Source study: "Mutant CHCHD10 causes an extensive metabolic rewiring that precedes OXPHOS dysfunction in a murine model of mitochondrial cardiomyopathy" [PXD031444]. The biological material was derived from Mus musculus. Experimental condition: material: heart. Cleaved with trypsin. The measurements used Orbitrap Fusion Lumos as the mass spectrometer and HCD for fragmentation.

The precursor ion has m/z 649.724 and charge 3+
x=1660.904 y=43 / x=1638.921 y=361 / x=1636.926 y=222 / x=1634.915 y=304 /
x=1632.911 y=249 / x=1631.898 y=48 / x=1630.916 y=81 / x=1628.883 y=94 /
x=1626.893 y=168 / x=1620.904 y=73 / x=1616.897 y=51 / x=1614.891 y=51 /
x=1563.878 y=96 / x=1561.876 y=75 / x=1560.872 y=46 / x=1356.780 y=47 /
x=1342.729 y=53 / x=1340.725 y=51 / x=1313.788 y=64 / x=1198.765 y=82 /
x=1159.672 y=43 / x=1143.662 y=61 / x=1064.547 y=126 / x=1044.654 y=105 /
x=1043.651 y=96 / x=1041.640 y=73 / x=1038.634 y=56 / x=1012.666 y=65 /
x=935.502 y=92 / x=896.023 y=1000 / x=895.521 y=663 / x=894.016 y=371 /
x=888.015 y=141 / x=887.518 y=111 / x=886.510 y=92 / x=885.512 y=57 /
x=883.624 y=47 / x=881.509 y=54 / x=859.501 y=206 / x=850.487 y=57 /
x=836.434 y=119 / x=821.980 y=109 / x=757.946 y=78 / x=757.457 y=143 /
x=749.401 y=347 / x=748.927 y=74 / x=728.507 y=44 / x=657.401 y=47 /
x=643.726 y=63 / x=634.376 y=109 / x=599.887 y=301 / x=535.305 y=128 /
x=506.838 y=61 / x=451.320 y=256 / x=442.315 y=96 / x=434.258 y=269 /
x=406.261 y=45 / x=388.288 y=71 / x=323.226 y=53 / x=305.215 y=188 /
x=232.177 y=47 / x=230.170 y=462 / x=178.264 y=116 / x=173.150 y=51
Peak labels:
m/z 749.401: b4
m/z 599.887: y5^2+
m/z 434.258: b1
m/z 451.320: y1
m/z 305.215: intact tag
m/z 757.457: y8^2+
m/z 535.305: b2
m/z 1064.547: b7
m/z 836.434: b5
m/z 634.376: b3
m/z 442.315: y2^2+
m/z 935.502: b6
m/z 1198.765: y5
m/z 748.927: b8^2+
m/z 1012.666: y3
m/z 1313.788: y6
m/z 643.726: prec-H2O^3+
m/z 506.838: y3^2+
m/z 657.401: y6^2+
m/z 883.624: y2
m/z 406.261: a1
Plausible peptides:
1. (tmtpro)-ETVDSVEK(tmtpro)K(tmtpro): confident
Chemical formula: C67[13C]21H150N14[15N]6O27
Theoretical neutral mass: 1946.1506 Da
Source protein: Laminin subunit beta-1 (Lamb1, P02469)
Taxon: Mus musculus